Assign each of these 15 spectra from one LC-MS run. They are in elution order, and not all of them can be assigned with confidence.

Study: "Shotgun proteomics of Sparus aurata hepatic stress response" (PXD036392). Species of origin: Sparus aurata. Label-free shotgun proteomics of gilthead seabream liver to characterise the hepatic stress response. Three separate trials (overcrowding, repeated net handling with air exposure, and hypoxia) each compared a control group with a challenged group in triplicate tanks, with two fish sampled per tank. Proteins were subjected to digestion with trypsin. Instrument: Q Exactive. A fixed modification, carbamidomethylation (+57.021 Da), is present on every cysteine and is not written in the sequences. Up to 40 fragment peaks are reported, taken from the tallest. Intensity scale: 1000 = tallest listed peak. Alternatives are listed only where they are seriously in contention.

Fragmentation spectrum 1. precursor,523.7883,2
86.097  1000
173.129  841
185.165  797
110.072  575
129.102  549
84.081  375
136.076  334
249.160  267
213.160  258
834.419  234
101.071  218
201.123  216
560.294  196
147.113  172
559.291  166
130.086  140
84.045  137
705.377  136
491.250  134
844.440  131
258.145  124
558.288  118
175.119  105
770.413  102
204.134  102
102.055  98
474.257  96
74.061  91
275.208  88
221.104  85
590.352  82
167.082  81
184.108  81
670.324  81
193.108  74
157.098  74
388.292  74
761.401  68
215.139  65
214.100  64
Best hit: VLEDSDLKK
Posterior probability: 0.95
Explained peaks: 84.045 E-H2O immonium | 84.081 K-NH3 immonium | 86.097 L/I immonium | 102.055 E immonium | 129.102 y(1)-H2O | 130.086 y(1)-NH3 | 147.113 y(1) | 185.165 a(2) | 213.160 b(2) | 275.208 y(2) | 388.292 y(3) | 474.257 y(8)++ | 590.352 y(5) | 705.377 y(6) | 834.419 y(7)

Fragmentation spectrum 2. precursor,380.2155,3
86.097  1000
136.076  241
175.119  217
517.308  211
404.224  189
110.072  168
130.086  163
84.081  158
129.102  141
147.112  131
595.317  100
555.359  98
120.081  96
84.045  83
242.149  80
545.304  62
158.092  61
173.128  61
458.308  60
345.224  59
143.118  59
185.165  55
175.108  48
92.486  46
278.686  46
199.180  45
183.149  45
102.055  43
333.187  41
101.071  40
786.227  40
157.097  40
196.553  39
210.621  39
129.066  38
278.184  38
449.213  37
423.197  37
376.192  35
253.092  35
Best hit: none found

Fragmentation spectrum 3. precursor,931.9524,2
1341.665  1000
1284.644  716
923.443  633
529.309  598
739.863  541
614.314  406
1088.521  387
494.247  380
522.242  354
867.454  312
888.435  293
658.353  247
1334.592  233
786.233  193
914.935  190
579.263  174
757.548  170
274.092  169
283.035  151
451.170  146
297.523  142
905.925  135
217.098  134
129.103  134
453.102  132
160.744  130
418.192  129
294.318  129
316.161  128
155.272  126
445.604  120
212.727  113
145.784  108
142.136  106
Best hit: VNGNHGPVAETEEPVTGR
Posterior probability: 0.90
Explained peaks: 316.161 y(3)-NH3 | 494.247 a(5) | 522.242 b(5) | 529.309 y(5) | 579.263 b(6) | 658.353 y(6) | 739.863 y(14)++ | 888.435 y(8) | 923.443 p-NH3++ | 1088.521 y(10) | 1284.644 y(12) | 1334.592 b(13) | 1341.665 y(13)

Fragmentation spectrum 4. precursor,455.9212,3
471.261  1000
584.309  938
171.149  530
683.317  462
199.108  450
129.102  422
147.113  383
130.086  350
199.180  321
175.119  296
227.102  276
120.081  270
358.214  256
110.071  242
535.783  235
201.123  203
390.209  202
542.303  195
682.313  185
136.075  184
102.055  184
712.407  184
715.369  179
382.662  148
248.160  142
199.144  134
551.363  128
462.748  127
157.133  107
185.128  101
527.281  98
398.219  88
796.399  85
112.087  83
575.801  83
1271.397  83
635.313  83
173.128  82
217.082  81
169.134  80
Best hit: VVPEPESRPLSR
Posterior probability: 0.90
Explained peaks: 102.055 E immonium | 112.087 R-NH3 immonium | 171.149 a(2) | 175.119 y(1) | 199.144 b(2) | 358.214 y(6)++ | 462.748 y(8)-NH3++ | 471.261 y(8)++ | 535.783 y(9)++ | 575.801 y(10)-NH3++ | 584.309 y(10)++

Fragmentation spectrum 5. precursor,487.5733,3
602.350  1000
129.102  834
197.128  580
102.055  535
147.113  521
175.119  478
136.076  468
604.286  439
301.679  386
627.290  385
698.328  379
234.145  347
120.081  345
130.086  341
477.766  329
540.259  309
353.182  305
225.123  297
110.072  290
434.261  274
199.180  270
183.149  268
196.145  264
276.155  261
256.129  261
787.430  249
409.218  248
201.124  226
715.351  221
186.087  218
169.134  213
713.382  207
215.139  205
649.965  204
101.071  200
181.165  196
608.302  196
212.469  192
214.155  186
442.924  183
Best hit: SGHRVPEASMFSR
Posterior probability: 0.90
Explained peaks: 102.055 E immonium | 110.072 H immonium | 120.081 F immonium | 175.119 y(1) | 409.218 y(3) | 540.259 y(4) | 627.290 y(5) | 698.328 y(6)

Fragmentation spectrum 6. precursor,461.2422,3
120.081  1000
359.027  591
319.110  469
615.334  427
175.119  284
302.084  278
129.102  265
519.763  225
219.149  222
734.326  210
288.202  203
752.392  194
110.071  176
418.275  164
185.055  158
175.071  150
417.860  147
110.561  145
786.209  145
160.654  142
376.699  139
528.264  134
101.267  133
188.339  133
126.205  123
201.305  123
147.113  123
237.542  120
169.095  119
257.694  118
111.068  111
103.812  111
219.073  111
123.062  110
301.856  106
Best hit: VFPGQTHGFVHR
Posterior probability: 0.75
Explained peaks: 110.071 H immonium | 120.081 F immonium | 175.119 y(1) | 219.149 a(2) | 376.699 y(6)++ | 519.763 y(9)++ | 615.334 y(5) | 752.392 y(6)

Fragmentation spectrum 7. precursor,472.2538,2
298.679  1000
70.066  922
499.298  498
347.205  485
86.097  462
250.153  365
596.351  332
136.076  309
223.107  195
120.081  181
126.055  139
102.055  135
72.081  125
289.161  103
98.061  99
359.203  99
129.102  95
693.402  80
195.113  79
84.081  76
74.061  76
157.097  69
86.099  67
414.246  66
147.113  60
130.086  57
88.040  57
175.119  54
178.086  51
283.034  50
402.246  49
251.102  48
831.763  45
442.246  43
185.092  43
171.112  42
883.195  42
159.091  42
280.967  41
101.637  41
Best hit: YSPPPIGGR
Posterior probability: 0.90
Explained peaks: 70.066 P immonium | 86.097 L/I immonium | 136.076 Y immonium | 157.097 internal-SP-CO | 171.112 internal-IG | 175.119 y(1) | 185.092 internal-SP | 195.113 internal-PP | 223.107 a(2) | 250.153 y(5)++ | 251.102 b(2) | 289.161 y(3) | 298.679 y(6)++ | 347.205 y(7)++ | 402.246 y(4) | 499.298 y(5) | 596.351 y(6) | 693.402 y(7)

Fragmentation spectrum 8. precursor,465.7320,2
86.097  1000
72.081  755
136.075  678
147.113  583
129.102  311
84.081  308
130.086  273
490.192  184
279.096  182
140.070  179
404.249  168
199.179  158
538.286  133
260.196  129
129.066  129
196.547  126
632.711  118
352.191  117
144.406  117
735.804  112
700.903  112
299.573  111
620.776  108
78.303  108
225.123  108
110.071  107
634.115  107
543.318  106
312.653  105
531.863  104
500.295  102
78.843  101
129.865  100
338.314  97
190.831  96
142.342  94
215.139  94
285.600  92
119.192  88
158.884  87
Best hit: QTYDYLK
Posterior probability: 0.55
Explained peaks: 84.081 K-NH3 immonium | 86.097 L/I immonium | 129.102 y(1)-H2O | 130.086 y(1)-NH3 | 136.075 Y immonium | 147.113 y(1) | 260.196 y(2) | 490.192 b(4)-H2O | 538.286 y(4)

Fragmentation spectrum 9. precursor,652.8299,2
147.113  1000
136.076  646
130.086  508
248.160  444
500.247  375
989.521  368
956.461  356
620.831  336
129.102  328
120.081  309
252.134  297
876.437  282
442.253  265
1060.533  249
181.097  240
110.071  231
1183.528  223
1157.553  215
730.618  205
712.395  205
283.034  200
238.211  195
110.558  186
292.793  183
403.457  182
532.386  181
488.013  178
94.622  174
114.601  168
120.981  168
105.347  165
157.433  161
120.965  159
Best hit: no peptide assigned

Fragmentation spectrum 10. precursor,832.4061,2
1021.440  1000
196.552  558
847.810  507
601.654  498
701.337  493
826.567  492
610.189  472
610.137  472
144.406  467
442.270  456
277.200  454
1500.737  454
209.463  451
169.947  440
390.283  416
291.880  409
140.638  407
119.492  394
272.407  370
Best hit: no peptide assigned

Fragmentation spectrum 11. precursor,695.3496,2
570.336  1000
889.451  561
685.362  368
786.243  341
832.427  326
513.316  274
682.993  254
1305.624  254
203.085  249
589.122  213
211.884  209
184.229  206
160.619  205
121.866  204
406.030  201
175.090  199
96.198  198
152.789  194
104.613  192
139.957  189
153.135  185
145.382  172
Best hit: unknown

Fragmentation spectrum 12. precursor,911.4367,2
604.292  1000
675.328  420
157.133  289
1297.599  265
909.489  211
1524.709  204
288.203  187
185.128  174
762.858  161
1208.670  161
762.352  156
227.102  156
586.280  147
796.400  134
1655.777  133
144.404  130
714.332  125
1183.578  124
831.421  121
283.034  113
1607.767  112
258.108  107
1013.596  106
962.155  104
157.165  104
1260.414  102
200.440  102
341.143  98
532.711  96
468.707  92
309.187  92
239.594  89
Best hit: unassigned

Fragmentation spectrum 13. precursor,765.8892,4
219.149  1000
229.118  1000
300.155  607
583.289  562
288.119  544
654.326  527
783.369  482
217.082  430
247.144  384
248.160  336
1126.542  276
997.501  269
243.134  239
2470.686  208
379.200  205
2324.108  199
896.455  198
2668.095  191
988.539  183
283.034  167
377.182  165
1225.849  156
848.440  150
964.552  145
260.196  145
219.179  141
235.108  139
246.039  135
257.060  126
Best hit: none found

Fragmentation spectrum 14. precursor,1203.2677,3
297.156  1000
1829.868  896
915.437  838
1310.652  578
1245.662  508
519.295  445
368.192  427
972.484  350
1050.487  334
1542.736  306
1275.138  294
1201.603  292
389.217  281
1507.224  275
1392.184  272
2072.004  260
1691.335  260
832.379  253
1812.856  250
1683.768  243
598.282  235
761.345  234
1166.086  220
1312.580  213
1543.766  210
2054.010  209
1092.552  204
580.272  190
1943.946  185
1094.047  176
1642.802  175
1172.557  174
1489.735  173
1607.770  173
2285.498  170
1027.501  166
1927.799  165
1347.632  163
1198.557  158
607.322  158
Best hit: NLPAQATEYAFAFIQIPQDEDARADVVDCIVK
Posterior probability: 0.90
Explained peaks: 297.156 internal-PAQ | 368.192 internal-PAQA | 389.217 internal-FIQ | 519.295 y(4) | 598.282 internal-PAQATE | 915.437 y(16)++ | 1027.501 y(18)-NH3++ | 1092.552 y(19)++ | 1166.086 y(20)++ | 1201.603 y(21)++ | 1245.662 y(11) | 1275.138 y(22)++ | 1310.652 y(23)++ | 1392.184 y(24)++ | 1489.735 y(13) | 1507.224 y(26)++ | 1812.856 y(16)-NH3 | 1829.868 y(16)

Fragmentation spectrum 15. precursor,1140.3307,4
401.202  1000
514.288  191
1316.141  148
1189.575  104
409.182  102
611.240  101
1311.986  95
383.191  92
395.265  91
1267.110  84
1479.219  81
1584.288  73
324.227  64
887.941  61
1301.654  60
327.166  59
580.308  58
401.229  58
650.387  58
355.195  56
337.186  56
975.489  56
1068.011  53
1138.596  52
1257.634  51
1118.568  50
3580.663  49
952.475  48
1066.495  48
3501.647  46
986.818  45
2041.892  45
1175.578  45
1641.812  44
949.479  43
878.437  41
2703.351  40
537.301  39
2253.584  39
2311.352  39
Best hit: unknown